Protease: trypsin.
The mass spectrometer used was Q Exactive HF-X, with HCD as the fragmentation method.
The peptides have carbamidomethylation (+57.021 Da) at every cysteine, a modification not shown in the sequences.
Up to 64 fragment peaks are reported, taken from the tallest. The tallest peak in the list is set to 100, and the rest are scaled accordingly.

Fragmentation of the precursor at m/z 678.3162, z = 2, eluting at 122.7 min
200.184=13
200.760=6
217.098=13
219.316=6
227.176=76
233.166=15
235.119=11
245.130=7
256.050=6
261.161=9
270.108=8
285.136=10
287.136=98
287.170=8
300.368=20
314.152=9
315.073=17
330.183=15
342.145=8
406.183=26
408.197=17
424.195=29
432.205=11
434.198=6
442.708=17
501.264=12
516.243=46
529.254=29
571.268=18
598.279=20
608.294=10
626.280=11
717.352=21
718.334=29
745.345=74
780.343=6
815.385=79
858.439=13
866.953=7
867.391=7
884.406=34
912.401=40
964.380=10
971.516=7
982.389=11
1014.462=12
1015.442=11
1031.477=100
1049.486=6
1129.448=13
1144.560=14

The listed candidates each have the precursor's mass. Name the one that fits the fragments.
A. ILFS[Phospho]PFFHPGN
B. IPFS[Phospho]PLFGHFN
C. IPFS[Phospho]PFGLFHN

The answer is A. b and y ions with a match: 9 for A, 0 for B and 0 for C.

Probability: 99%
Interpreted peaks:
ion	m/z
b2	227.176
internal LF-CO	233.166
internal HP	235.119
internal PF	245.130
internal LF	261.161
y3-NH3	270.108
internal FH	285.136
y3	287.136
internal FS[Phospho]	315.073
y4-H2O	406.183
y7^2	408.197
y4	424.195
internal FFH	432.205
y8-H3PO4^2	442.708
y9-H3PO4^2	516.243
internal PFFH	529.254
y5	571.268
y6	718.334
y7	815.385
y8-H3PO4	884.406
y8-H2O	964.380
b8-H3PO4	971.516
y8	982.389
y9-H3PO4	1031.477
y9	1129.448
y10-H3PO4	1144.560